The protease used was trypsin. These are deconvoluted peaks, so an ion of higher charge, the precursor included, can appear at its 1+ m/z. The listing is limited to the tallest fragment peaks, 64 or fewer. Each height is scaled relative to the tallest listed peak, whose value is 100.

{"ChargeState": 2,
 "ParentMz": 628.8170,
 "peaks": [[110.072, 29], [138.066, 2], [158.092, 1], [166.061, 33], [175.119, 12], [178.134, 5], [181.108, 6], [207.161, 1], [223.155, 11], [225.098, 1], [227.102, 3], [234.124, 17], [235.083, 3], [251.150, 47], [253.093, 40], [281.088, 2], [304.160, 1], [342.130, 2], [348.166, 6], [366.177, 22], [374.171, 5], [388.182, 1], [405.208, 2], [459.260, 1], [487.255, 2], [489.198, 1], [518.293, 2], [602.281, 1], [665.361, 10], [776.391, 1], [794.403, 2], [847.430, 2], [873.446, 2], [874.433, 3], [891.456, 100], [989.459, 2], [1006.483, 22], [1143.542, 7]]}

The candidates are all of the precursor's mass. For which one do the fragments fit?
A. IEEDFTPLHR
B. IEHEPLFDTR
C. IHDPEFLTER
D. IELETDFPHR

Result: C, IHDPEFLTER. Matched ions (b and y): 2 for A, 2 for B, 11 for C and 2 for D.

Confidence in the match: 99%
Peak assignments:
y1 +R 175.119
y2 +E 304.160
y3 +T 405.208
y4 +L 518.293
y5 +F 665.361
y6 +E 794.403
y7 +P 891.456
y8 +D 1006.483
y9 +H 1143.542
b2 +IH 251.150
b3 +D 366.177
y1-NH3 158.092
y3-NH3 388.182
y6-H2O 776.391
y7-H2O 873.446
y7-NH3 874.433
y8-NH3 989.459
b3-H2O 348.166
a2 223.155
HD-CO internal 225.098
PE internal 227.102
HD internal 253.093
DPE internal 342.130
PEF internal 374.171
PEFL internal 487.255
DPEF internal 489.198
imm. H 110.072